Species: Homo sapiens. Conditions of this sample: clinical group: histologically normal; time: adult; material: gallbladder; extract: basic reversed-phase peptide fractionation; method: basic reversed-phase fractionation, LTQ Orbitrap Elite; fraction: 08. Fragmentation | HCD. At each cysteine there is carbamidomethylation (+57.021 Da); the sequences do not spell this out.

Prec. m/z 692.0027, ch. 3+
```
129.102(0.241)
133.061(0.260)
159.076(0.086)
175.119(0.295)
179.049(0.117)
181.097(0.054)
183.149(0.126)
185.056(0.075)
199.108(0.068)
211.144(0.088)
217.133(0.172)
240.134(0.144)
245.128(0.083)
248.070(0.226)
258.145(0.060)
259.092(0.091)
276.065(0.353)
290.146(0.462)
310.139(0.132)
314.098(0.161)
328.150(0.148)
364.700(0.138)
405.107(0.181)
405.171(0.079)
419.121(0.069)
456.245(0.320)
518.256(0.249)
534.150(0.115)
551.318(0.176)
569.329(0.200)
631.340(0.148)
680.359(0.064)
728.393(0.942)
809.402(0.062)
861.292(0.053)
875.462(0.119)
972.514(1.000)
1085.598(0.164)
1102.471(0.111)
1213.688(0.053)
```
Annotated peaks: 175.119: y1 +R, 290.146: y2 +D, 405.171: y3 +D, 518.256: y4 +I, 631.340: y5 +I, 728.393: y6 +P, 364.700: y6²⁺, 875.462: y7 +F, 972.514: y8 +P, 1085.598: y9 +L, 1213.688: y10 +K, 276.065: b2 +N(+0.98)C, 405.107: b3 +E, 534.150: b4 +E, 861.292: b7 +PTE, 1102.471: b9 +KL, 248.070: a2, 181.097: int PT-H2O, 183.149: int LP-CO, 199.108: int PT, 211.144: int LP, 217.133: int PF-CO, 240.134: int EK-H2O, 245.128: int PF, 258.145: int EK, 259.092: int EE, 310.139: int EPT-H2O, 328.150: int EPT, 419.121: int CEE, 456.245: int PTEK, 569.329: int PTEKL
Peptide call: N(+0.98)CEEPTEKLPFPIIDDR
Confidence: 99%
Other contenders: nothing close
Mods: deamidation on N1
Chemical formula: C90H140N22O32S
Calculated mass: 2072.9725 Da
Error: +6.6 ppm
Source protein: Peroxiredoxin-6 (PRDX6, P30041)
Location: 90-106
Order taken from the database: N1-C2, P5-E7